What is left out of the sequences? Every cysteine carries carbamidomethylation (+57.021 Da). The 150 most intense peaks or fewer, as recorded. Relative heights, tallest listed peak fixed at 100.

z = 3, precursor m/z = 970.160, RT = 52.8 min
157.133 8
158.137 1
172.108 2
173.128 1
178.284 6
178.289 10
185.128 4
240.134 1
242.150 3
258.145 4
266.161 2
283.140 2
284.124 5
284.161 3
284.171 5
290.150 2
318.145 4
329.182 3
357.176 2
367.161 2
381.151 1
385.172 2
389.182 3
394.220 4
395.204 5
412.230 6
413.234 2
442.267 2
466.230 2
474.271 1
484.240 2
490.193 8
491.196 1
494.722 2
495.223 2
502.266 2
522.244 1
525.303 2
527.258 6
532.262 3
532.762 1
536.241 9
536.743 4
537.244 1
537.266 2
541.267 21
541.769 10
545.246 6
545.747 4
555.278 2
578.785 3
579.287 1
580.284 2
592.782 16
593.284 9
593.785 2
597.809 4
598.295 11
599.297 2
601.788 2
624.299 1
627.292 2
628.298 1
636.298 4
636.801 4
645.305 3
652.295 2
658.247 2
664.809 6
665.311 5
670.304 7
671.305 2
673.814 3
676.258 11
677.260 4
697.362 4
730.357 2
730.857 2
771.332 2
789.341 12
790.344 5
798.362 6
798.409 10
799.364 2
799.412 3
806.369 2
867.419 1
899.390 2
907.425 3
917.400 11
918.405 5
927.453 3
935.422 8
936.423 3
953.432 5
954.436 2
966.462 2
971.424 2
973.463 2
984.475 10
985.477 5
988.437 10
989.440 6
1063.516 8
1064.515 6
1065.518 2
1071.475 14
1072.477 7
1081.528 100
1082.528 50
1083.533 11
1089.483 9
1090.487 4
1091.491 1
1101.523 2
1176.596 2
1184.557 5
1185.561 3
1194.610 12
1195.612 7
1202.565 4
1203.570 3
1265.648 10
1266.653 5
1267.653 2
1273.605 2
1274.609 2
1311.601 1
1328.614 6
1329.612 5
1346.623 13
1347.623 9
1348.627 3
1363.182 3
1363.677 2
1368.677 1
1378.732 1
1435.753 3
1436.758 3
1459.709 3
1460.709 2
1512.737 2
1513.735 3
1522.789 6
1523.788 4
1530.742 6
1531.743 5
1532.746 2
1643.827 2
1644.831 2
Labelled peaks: 157.133 a2 | 158.137 a2 isotope | 185.128 b2 | 240.134 internal ISG-H2O | 242.150 internal IQ | 258.145 internal ISG | 266.161 y2-H2O | 284.124 internal PGE | 284.171 y2 | 318.145 internal PGY | 329.182 internal SGLA | 381.151 internal DQH | 385.172 internal PGET | 394.220 y3-H2O | 395.204 y3-NH3 | 412.230 y3 | 413.234 y3 isotope | 474.271 a5 | 484.240 internal PGETV | 490.193 internal PGYGD | 491.196 internal PGYGD isotope | 502.266 b5 | 527.258 y4 | 532.262 y10-H2O++ | 532.762 y10-H2O++ isotope | 541.267 y10++ | 541.769 y10++ isotope | 555.278 internal PGETVA | 580.284 y5-H2O | 597.809 y11++ | 598.295 y5 | 599.297 y5 isotope | 697.362 y6 | 798.409 y7 | 799.412 y7 isotope | 927.453 y8 | 966.462 y9-H2O | 973.463 b10 | 984.475 y9 | 985.477 y9 isotope | 1063.516 y10-H2O | 1064.515 y10-H2O isotope | 1065.518 y10-H2O 2nd isotope | 1081.528 y10 | 1082.528 y10 isotope | 1083.533 y10 2nd isotope | 1101.523 b11 | 1176.596 y11-H2O | 1194.610 y11 | 1195.612 y11 isotope | 1265.648 y12 | 1266.653 y12 isotope | 1267.653 y12 2nd isotope | 1273.605 b13 | 1274.609 b13 isotope | 1368.677 b14-H2O | 1378.732 y13 | 1435.753 y14 | 1436.758 y14 isotope | 1512.737 b16-H2O | 1513.735 b16-H2O isotope | 1522.789 y15 | 1523.788 y15 isotope | 1530.742 b16 | 1531.743 b16 isotope | 1532.746 b16 2nd isotope | 1643.827 b17 | 1644.831 b17 isotope
Best match: ALPGYGDGEIQATISGLALPGETVADQHK
How sure: 98%
Mods: none; Chemical formula: C127H202N34O44; Calculated monoisotopic mass: 2907.4614 Da; Explained intensity: 56%; Cleavages seen: 19 of 28; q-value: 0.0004; Protein: Alpha-2-macroglobulin (yfhM, P76578); Residues: 1089-1117; Taxon: Escherichia coli; Measured neutral mass: 2907.458 Da; Order not fixed by the main ion series: A1-L2, P3-Y5, G6-I10, A12-T13, H28-K29

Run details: organism=Escherichia coli. Recorded for this sample: run type: fraction series; strain: K12; material: affinity pull-down eluate from cell lysate; genotype: SPA-tagged nusG; treatment: anti-FLAG pull-down, bait NusG; extract: sulfo-SDA crosslinked tryptic peptides, peptide size exclusion fraction; fraction: SEC fraction 06. Proteins were proteolysed with trypsin. Measurements were performed with Orbitrap Fusion Lumos as the instrument.